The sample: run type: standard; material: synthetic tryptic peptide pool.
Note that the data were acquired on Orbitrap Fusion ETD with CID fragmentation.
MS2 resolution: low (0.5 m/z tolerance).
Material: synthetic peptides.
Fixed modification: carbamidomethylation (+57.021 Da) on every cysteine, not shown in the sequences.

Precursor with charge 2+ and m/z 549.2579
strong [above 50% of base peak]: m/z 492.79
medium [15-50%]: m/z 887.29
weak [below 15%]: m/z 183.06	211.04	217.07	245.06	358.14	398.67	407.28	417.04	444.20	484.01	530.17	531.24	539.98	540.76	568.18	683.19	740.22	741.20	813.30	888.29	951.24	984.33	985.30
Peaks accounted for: y4 (568.18), y6 (740.22), y7 (887.29), y7++ (444.20), y8 (984.33), y8++ (492.79), b2 (211.04), b3 (358.14), b5 (530.17), a2 (183.06), prec-H2O++ (539.98), b5 isotope (531.24), y6 isotope (741.20), y7 isotope (888.29), y8 isotope (985.30)
Interpretation: IPFGDNCFK, 0.99
Error: +0.1 ppm | Matched intensity: 92% | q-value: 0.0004 | Stretches of unproven order: G4-D5, N6-K9